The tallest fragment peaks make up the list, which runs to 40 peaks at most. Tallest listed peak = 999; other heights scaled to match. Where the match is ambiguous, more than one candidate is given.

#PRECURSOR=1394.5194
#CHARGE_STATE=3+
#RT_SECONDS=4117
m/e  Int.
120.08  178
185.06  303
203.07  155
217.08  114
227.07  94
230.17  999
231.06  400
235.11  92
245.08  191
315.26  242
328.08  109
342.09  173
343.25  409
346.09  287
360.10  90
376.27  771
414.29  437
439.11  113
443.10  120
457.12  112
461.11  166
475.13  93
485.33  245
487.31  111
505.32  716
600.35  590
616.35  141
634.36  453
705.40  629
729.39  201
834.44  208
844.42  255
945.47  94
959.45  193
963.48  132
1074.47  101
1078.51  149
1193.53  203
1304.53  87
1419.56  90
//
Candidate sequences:
- (tmt)-LAADEDDDDDDEEDDDEDDDDDDFDDEEAEEK(tmt), firm, 99%
Mods: a TMT 6/10/11-plex tag on the N-terminus and a TMT 6/10/11-plex tag on K32 | Chemical formula: C158[13C]8H235N35[15N]2O89 | Monoisotopic mass: 4180.5209 Da | Mass error: +3.7 ppm | Protein match: Nucleophosmin (NPM1, P06748) | Organism: Homo sapiens | Observed mass: 4180.536 Da | Stretches of unproven order: E12-F24
Peak annotations: 120.08 [Imm-F] | 203.07 [internal DD-CO] | 217.08 [internal DE-CO] | 227.07 [internal DE-H2O] | 230.17 [tag ion] | 231.06 [internal DD] | 245.08 [internal DE] | 315.26 [a1] | 342.09 [internal DED-H2O] | 343.25 [b1] | 346.09 [internal DDD] | 360.10 [internal DED] | 376.27 [y1] | 414.29 [b2] | 461.11 [internal DDDD] | 475.13 [internal DEDD] | 485.33 [b3] | 487.31 [y2-H2O] | 505.32 [y2] | 600.35 [b4] | 616.35 [y3-H2O] | 634.36 [y3] | 705.40 [y4] | 729.39 [b5] | 834.44 [y5] | 844.42 [b6] | 945.47 [y6-H2O] | 959.45 [b7] | 963.48 [y6] | 1074.47 [b8] | 1078.51 [y7] | 1193.53 [y8] | 1304.53 [b10] | 1419.56 [b11]

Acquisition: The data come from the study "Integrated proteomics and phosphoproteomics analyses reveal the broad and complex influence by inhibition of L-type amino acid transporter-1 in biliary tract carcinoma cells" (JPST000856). Taxonomy: Homo sapiens. Sample details: strain: HuCCT1; material: biliary tract cancer cells; extract: IMAC phosphopeptide enrichment. The proteins underwent trypsin digestion. Source instrument: Q Exactive.